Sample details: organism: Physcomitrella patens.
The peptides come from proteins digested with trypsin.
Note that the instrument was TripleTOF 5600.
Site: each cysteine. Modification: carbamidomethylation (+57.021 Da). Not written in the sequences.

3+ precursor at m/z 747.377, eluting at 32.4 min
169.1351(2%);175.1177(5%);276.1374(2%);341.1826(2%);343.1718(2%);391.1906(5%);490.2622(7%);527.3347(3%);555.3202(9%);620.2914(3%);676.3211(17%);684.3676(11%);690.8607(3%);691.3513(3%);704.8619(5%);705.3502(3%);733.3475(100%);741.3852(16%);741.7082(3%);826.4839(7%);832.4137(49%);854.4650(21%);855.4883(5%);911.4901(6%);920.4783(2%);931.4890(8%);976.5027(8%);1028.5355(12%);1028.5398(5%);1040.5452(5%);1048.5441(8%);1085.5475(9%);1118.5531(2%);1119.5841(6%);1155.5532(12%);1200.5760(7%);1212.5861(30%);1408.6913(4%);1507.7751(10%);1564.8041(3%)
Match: IRDAVEGLGEDGPVVGGEVTDR [99%]
PTMs: none
Elemental formula: C93H154N28O36
Share of listed intensity explained: 84%
Neutral mass: 2239.109 Da
Matched peaks: 733.3475 is y7 | 832.4137 is y8 | 1212.5861 is b12 | 854.4650 is b8 | 676.3211 is y6 | 741.3852 is b7 | 1028.5355 is y10 | 1155.5532 is b11 | 684.3676 is b6 | 1507.7751 is b15 | 1085.5475 is y11 | 555.3202 is b5 | 931.4890 is y9 | 1200.5760 is y12 | 490.2622 is y4 | 911.4901 is b9 | 1040.5452 is b10 | 175.1177 is y1 | 704.8619 is b14 2+ | 391.1906 is y3 | 1408.6913 is b14 | 741.7082 is p-NH3 3+ | 1564.8041 is b16 | 343.1718 is internal RDA